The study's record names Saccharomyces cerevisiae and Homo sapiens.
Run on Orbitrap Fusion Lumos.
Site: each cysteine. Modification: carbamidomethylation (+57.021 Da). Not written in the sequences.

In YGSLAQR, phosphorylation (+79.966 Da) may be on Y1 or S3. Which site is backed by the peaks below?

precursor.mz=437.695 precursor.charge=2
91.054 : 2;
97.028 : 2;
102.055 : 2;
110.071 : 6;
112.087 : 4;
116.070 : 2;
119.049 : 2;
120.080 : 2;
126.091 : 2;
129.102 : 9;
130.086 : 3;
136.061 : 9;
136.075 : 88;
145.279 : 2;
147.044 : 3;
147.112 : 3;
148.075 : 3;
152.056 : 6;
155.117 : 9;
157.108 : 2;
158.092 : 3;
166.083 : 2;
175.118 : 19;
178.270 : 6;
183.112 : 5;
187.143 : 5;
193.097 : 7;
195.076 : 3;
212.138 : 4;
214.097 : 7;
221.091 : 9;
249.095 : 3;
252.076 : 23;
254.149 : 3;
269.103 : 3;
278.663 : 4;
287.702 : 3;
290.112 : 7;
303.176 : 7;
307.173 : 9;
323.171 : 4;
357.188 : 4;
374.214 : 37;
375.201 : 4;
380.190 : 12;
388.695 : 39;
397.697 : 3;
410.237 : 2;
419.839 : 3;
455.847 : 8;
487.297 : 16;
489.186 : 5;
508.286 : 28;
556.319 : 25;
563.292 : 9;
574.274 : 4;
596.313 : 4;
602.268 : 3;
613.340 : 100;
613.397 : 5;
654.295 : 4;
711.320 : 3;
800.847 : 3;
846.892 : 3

b2 at 221.091, y5 at 654.295 and y6 at 711.320 can be explained by S3 but not by Y1. The site is S3, that is, YGS(ph)LAQR.

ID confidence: very high, 99%
Fragment ions:
- 112.087: Imm-R-NH3
- 136.075: Imm-Y
- 157.108: y1-H2O
- 158.092: y1-NH3
- 175.118: y1
- 193.097: a2
- 221.091: b2
- 278.663: y5-H3PO4^2
- 290.112: b3-H3PO4
- 303.176: y2
- 307.173: y6-H3PO4^2
- 357.188: y3-NH3
- 374.214: y3
- 487.297: y4
- 556.319: y5-H3PO4
- 613.340: y6-H3PO4
- 654.295: y5
- 711.320: y6